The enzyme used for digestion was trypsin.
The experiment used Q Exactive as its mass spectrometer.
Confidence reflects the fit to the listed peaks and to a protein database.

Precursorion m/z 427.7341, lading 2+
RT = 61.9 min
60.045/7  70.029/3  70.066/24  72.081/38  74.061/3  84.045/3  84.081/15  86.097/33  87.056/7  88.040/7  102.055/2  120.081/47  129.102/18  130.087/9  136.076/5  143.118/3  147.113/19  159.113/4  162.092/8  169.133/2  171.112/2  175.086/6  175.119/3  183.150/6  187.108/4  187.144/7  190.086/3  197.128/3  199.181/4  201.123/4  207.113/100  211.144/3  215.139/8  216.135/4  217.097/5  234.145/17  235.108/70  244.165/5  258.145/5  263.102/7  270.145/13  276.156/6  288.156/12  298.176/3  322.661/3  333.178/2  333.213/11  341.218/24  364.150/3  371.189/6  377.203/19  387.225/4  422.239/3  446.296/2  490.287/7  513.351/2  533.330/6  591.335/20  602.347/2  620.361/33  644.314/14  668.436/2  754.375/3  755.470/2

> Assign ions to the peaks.
147.113: y1 | 234.145: y2 | 333.213: y3 | 446.296: y4 | 533.330: y5 | 620.361: y6 | 235.108: b2 | 129.102: y1-H2O | 130.087: y1-NH3 | 216.135: y2-H2O | 215.139: y4-NH3²⁺ | 602.347: y6-H2O | 217.097: b2-H2O | 60.045: a1 | 207.113: a2 | 159.113: internal-VS-CO | 187.108: internal-VS | 201.123: internal-SI | 270.145: internal-SSI-H2O | 288.156: internal-SSI | 387.225: internal-SSIV | 72.081: Imm-V | 84.081: Imm-K-NH3 | 86.097: Imm-L/I | 120.081: Imm-F

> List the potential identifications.
- SFSSIVSK - confident
Looks chimeric with: DFTITEK [z=2] - 263.102: b2 | 276.156: y2 | 364.150: b3 | 377.203: y3 | 490.287: y4 | 591.335: y5